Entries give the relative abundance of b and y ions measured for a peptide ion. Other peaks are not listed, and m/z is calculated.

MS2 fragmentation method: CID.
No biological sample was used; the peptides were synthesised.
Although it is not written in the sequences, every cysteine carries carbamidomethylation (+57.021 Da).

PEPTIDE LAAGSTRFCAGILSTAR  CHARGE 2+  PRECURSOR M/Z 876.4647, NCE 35
313.1870 2 b4
347.2037 9 y3
394.7349 1 y8(2+)
400.2191 4 b5
434.2358 21 y4
474.7502 2 y9(2+)
482.7371 2 b9(2+)
501.2667 4 b6
518.2557 4 b10(2+)
546.7664 9 b11(2+)
547.3198 33 y5
548.2844 9 y10(2+)
603.3084 7 b12(2+)
626.3350 10 y11(2+)
657.3679 32 b7
659.8505 7 b13(2+)
660.4039 17 y6
676.8588 14 y12(2+)
703.3665 3 b14(2+)
717.4254 50 y7
720.3748 8 y13(2+)
748.8856 14 y14(2+)
753.8903 21 b15(2+)
784.4041 18 y15(2+)
788.4625 36 y8
789.4089 13 b16(2+)
804.4363 15 b8
819.9227 16 y16(2+)
948.4931 67 y9
964.4669 11 b9
1035.5040 18 b10
1092.5255 30 b11
1095.5615 100 y10
1205.6095 54 b12
1251.6626 3 y11
1318.6936 59 b13
1352.7103 2 y12
1405.7256 16 b14
1506.7733 15 b15
1577.8104 40 b16

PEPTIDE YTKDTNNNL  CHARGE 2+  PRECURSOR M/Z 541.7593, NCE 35
246.1448 8 y2
265.1183 27 b2
360.1878 6 y3
393.2133 10 b3
419.1905 4 b7(2+)
460.2276 12 y8(2+)
474.2307 12 y4
476.2120 100 b8(2+)
508.2402 8 b4
575.2784 4 y5
609.2878 12 b5
690.3053 13 y6
723.3308 12 b6
818.4003 54 y7
837.3737 19 b7
919.4479 10 y8
951.4166 8 b8

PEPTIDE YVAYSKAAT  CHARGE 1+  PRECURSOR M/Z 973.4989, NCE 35
334.1761 4 b3
390.2347 3 y4
477.2667 5 y5
497.2395 6 b4
584.2715 7 b5
640.3301 6 y6
711.3672 8 y7
712.3665 14 b6
783.4036 56 b7
854.4407 100 b8

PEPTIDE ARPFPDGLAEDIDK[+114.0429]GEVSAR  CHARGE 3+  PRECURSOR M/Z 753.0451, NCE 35
228.1455 3 b2
246.1561 3 y2
281.1532 1 y5(2+)
285.1634 2 b5(2+)
325.1983 2 b3
333.1881 17 y3
342.6768 1 b6(2+)
371.1876 4 b7(2+)
427.7296 8 b8(2+)
430.7329 21 y7(2+)
432.2565 24 y4
463.2481 6 b9(2+)
472.2667 10 b4
488.2463 10 y8(2+)
527.7695 8 b10(2+)
544.7884 17 y9(2+)
561.2991 15 y5
569.3195 100 b5
585.2829 14 b11(2+)
602.3018 11 y10(2+)
618.3206 72 y6
641.8250 10 b12(2+)
666.8231 5 y11(2+)
684.3464 20 b6
699.3384 5 b13(2+)
702.3417 8 y12(2+)
741.3679 19 b7
787.3945 19 y14(2+)
820.4073 20 b14(2+)
848.9181 9 b15(2+)
854.4519 21 b8
860.4584 19 y7
893.4343 9 y16(2+)
913.4394 16 b16(2+)
925.4890 18 b9
962.9736 15 b17(2+)
966.9685 4 y17(2+)
975.4854 35 y8
1006.4896 11 b18(2+)
1015.4949 19 y18(2+)
1042.0082 6 b19(2+)
1054.5316 15 b10
1088.5695 6 y9
1093.5454 1 y19(2+)
1169.5586 24 b11
1203.5964 8 y10
1282.6426 14 b12
1332.6390 2 y11
1397.6696 8 b13
1403.6761 2 y12

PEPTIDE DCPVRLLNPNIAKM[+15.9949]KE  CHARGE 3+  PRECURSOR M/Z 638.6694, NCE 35
212.0990 3 y3(2+)
276.1554 15 y2
368.2071 2 y6(2+)
371.1892 2 b6(2+)
423.1908 3 y3
425.2286 1 y7(2+)
427.7313 2 b7(2+)
473.7549 33 y8(2+)
484.7527 2 b8(2+)
530.7764 4 y9(2+)
533.2791 4 b9(2+)
551.2858 9 y4
590.3006 11 b10(2+)
622.3229 22 y5
628.2872 4 b5
646.8427 3 b11(2+)
682.3612 3 b12(2+)
721.9110 3 y12(2+)
735.4069 9 y6
741.3712 4 b6
746.4086 18 b13(2+)
771.4453 4 y13(2+)
819.9716 100 y14(2+)
849.4499 3 y7
854.4553 13 b7
883.9738 11 b15(2+)
946.5026 10 y8
968.4982 29 b8
1060.5455 3 y9
1179.5939 2 b10

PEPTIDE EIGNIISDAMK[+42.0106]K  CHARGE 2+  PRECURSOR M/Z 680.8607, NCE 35
243.1339 2 b2
317.2183 8 y2
414.1983 3 b4
448.2588 8 y3
519.2960 8 y4
527.2824 14 b5
559.7974 7 y10(2+)
607.8079 1 b11(2+)
616.3394 2 y11(2+)
634.3229 14 y5
640.3665 8 b6
721.3549 83 y6
834.4390 100 y7
842.4254 2 b8
913.4625 2 b9
947.5230 16 y8
1044.5031 2 b10
1061.5659 3 y9
1118.5874 17 y10
1214.6085 6 b11

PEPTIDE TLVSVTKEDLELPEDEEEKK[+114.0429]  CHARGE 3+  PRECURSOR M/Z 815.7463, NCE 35
261.1557 3 y1
314.2074 2 b3
365.2289 1 b7(2+)
389.2507 4 y2
401.2395 1 b4
500.3079 4 b5
518.2933 4 y3
543.8057 2 b10(2+)
559.2540 100 y8(2+)
601.3555 2 b6
608.3270 7 b11(2+)
615.7961 27 y9(2+)
647.3359 6 y4
664.8690 6 b12(2+)
680.3174 2 y10(2+)
713.3954 2 b13(2+)
729.4505 4 b7
736.8594 3 y11(2+)
776.3785 7 y5
777.9167 20 b14(2+)
794.3729 2 y12(2+)
858.4931 4 b8
891.4054 13 y6
922.9417 4 y14(2+)
964.4728 2 b17(2+)
973.5201 17 b9
1020.4480 7 y7
1022.9997 6 y16(2+)
1066.5157 11 y17(2+)
1086.6041 5 b10
1093.0415 2 b19(2+)
1116.0499 37 y18(2+)
1117.5007 69 y8
1215.6467 24 b11
1230.5848 3 y9
1328.7307 33 b12

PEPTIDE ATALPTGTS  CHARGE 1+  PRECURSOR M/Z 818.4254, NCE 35
357.2133 7 b4
454.2660 1 b5
462.2195 100 y5
555.3137 4 b6
575.3035 11 y6
612.3351 6 b7
646.3406 4 y7
713.3828 21 b8

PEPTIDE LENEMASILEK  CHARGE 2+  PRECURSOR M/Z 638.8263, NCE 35
243.1339 48 b2
276.1554 8 y2
295.1814 4 y5(2+)
330.7000 5 y6(2+)
357.1768 29 b3
389.2395 34 y3
396.2202 6 y7(2+)
460.7415 18 y8(2+)
486.2195 44 b4
502.3235 20 y4
517.7630 34 y9(2+)
582.2842 100 y10(2+)
589.3555 67 y5
617.2599 73 b5
660.3926 68 y6
688.2971 21 b6
775.3291 13 b7
791.4332 68 y7
888.4131 20 b8
920.4758 24 y8
1001.4972 8 b9
1034.5187 92 y9
1130.5398 15 b10
1163.5613 4 y10

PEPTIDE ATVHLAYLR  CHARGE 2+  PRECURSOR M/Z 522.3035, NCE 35
173.0921 2 b2
175.1190 12 y1
261.6554 2 y4(2+)
272.1605 4 b3
288.2030 8 y2
318.1974 3 y5(2+)
378.7056 3 b7(2+)
386.7269 100 y6(2+)
409.2194 28 b4
435.2476 4 b8(2+)
436.2610 58 y7(2+)
451.2664 22 y3
486.7849 17 y8(2+)
593.3406 10 b6
635.3875 67 y5
756.4039 6 b7
772.4464 38 y6
869.4880 10 b8
871.5148 8 y7

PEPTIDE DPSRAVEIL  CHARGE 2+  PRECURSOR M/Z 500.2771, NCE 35
245.1860 17 y2
300.1190 1 b3
350.7213 4 y6(2+)
374.2286 11 y3
378.1878 20 b7(2+)
434.7298 100 b8(2+)
456.2201 3 b4
473.2970 2 y4
527.2573 3 b5
544.3341 2 y5
626.3256 26 b6
755.3682 43 b7
868.4523 32 b8

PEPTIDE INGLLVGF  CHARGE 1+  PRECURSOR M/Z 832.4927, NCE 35
285.1557 21 b3
322.1761 2 y3
398.2398 39 b4
435.2602 18 y4
511.3239 28 b5
548.3442 11 y5
605.3657 4 y6
610.3923 65 b6
667.4138 100 b7
719.4086 13 y7